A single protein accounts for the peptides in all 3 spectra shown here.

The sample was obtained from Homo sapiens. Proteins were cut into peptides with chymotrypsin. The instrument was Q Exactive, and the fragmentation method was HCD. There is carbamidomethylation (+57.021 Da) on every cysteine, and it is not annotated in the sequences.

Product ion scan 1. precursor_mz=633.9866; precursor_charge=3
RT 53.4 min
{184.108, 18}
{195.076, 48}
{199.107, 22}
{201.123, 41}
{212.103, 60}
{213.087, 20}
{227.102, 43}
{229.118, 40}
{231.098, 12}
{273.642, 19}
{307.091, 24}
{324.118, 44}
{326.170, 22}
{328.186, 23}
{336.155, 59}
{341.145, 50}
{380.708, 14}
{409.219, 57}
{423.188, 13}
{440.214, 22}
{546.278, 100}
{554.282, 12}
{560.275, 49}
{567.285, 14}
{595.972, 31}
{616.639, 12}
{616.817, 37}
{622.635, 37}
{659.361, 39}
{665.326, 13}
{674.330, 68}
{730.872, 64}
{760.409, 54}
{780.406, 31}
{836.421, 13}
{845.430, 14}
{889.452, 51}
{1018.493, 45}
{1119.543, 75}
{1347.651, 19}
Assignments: 409.22 -> y3+ +SRF, 546.28 -> y4+ +H, 273.64 -> y4++, 659.36 -> y5+ +L, 760.41 -> y6+ +T, 380.71 -> y6++, 889.45 -> y7+ +E, 1018.49 -> y8+ +E, 1119.54 -> y9+ +T, 560.28 -> y9++, 616.82 -> y10++ +I, 1347.65 -> y11+ +D, 674.33 -> y11++, 730.87 -> y12++ +L, 780.41 -> y13++ +V, 595.97 -> y15+++ +PE, 212.10 -> b2+ +NP, 341.15 -> b3+ +E, 440.21 -> b4+ +V, 665.33 -> y11-H2O++, 836.42 -> y14-NH3++, 195.08 -> b2-NH3+, 324.12 -> b3-NH3+, 423.19 -> b4-NH3+, 184.11 -> a2+, 199.11 -> PE-CO internal, 201.12 -> EV-CO internal, 213.09 -> TE-H2O internal, 227.10 -> PE internal, 229.12 -> EV internal, 231.10 -> TE internal, 326.17 -> PEV internal, 328.19 -> VLD internal, 554.28 -> PEVLD internal
Suggested sequence: NPEVLDITEETLHSRF
Confidence: very strong

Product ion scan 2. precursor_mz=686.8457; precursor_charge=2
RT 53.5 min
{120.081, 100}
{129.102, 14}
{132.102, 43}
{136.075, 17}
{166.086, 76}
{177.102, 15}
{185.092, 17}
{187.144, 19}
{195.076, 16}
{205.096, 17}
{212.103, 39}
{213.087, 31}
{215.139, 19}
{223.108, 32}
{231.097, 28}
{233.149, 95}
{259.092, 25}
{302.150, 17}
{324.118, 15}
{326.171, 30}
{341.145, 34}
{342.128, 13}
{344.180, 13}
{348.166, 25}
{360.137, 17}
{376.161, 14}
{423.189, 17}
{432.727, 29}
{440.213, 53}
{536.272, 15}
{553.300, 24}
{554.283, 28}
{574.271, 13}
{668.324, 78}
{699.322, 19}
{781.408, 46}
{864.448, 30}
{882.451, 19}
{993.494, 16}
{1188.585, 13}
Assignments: 132.10 -> y1+ +L, 233.15 -> y2+ +T, 212.10 -> b2+ +NP, 341.15 -> b3+ +E, 440.21 -> b4+ +V, 553.30 -> b5+ +L, 668.32 -> b6+ +D, 781.41 -> b7+ +I, 882.45 -> b8+ +T, 215.14 -> y2-H2O+, 344.18 -> y3-H2O+, 574.27 -> y5-H2O+, 195.08 -> b2-NH3+, 324.12 -> b3-NH3+, 423.19 -> b4-NH3+, 536.27 -> b5-NH3+, 864.45 -> b8-H2O+, 993.49 -> b9-H2O+, 213.09 -> TE-H2O internal, 231.10 -> TE internal, 259.09 -> EE internal, 326.17 -> PEV internal, 342.13 -> TEE-H2O internal, 360.14 -> TEE internal, 554.28 -> PEVLD internal
Suggested sequence: NPEVLDITEETL
Confidence: very strong

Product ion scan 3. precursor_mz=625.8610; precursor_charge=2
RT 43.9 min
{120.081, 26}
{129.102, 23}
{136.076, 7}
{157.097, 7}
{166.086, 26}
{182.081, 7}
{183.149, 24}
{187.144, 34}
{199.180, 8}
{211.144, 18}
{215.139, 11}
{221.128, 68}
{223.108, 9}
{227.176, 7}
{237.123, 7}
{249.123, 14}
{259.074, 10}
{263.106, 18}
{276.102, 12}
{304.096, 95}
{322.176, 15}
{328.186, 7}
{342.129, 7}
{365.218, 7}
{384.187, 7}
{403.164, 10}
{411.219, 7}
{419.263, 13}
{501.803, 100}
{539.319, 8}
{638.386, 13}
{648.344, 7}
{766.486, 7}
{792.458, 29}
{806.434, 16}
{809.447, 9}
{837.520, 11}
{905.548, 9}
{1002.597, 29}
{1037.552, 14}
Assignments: 166.09 -> y1+ +F, 237.12 -> y2+ +A, 365.22 -> y3+ +K, 792.46 -> y7+, 905.55 -> y8+ +L, 1002.60 -> y9+ +P, 501.80 -> y9++, 249.12 -> b2+ +TF, 221.13 -> a2+, 183.15 -> PL-CO internal, 211.14 -> PL internal, 539.32 -> PLAEK internal, 638.39 -> PLAEKV internal, 120.08 -> Imm-F
Suggested sequence: TFPLAEKVKAF
Confidence: very strong

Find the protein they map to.
Large ribosomal subunit protein uL10 (RPLP0, P05388).

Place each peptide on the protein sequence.
NPEVLDITEETL (200-211), NPEVLDITEETLHSRF (200-215), TFPLAEKVKAF (258-268).

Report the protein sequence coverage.
Of 317 residues, they cover 27 (9%).